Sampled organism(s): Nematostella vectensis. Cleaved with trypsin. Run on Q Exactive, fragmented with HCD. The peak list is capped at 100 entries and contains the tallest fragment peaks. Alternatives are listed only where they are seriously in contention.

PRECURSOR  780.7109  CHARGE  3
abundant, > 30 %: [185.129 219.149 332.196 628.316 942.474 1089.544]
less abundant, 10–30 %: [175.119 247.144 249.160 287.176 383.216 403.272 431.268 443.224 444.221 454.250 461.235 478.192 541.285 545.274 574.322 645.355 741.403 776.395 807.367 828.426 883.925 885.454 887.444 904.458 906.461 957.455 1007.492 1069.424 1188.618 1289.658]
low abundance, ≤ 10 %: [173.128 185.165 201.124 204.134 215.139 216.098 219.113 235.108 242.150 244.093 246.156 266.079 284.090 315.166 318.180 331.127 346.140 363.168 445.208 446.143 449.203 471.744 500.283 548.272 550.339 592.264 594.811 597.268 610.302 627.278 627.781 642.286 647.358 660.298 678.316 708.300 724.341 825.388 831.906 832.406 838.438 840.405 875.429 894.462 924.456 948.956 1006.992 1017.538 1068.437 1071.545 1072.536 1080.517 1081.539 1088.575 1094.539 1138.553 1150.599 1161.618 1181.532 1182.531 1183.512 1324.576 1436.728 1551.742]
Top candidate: LYGDVGSC[Carbamidomethyl]SELAALQMAIQEGK
Chance of being right: 0.95
Lower-ranked matches: none
Modifications: carbamidomethylation on C8; Formula: C99H162N26O35S2; Theoretical neutral mass: 2339.1137 Da; Matched intensity: 14%; Backbone bonds with an ion: 12 of 21; Taxon: Nematostella vectensis; Measured neutral mass: 2339.111 Da; Residues whose order the peaks leave open: L1-D4, G6-E10, Q19-E20, G21-K22
Matched peaks: y7 at 776.395 | y6 at 645.355 | y8-NH3++ at 444.221 | y5 at 574.322 | y4-H2O at 443.224 | y4 at 461.235 | a2 at 249.160 | y8 at 904.458 | y2 at 204.134 | y9 at 1017.538 | y3-H2O at 315.166 | b10 at 1068.437 | y10-NH3 at 1071.545 | b4 at 449.203 | b5 at 548.272 | b11 13C at 1182.531 | y10 at 1088.575 | b11 at 1181.532